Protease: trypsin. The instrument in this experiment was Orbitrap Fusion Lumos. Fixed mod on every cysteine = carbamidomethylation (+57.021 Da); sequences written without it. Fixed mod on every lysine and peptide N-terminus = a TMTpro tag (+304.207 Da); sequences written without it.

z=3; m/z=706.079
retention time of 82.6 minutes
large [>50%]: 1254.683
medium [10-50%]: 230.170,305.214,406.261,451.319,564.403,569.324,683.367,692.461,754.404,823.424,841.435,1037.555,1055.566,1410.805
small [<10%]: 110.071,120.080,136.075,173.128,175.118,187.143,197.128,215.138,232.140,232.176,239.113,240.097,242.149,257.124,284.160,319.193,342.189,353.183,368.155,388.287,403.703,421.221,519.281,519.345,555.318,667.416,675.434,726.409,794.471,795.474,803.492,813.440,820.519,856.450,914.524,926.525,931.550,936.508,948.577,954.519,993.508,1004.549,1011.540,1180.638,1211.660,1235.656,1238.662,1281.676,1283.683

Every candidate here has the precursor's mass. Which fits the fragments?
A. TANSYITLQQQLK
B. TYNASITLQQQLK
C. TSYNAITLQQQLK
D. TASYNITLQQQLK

Answer: B (TYNASITLQQQLK).

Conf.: 99%
Peak identities: 136.08 is Imm-Y; 187.14 is internal IT-CO; 197.13 is internal IT-H2O; 215.14 is internal IT; 242.15 is internal LQ; 257.12 is internal QQ; 305.21 is intact tag; 406.26 is b1; 451.32 is y1; 564.40 is y2; 569.32 is b2; 675.43 is y3-NH3; 683.37 is b3; 692.46 is y3; 726.41 is a4; 754.40 is b4; 803.49 is y4-NH3; 813.44 is a5; 820.52 is y4; 823.42 is b5-H2O; 841.44 is b5; 926.53 is a6; 931.55 is y5-NH3; 936.51 is b6-H2O; 948.58 is y5; 954.52 is b6; 1037.56 is b7-H2O; 1055.57 is b7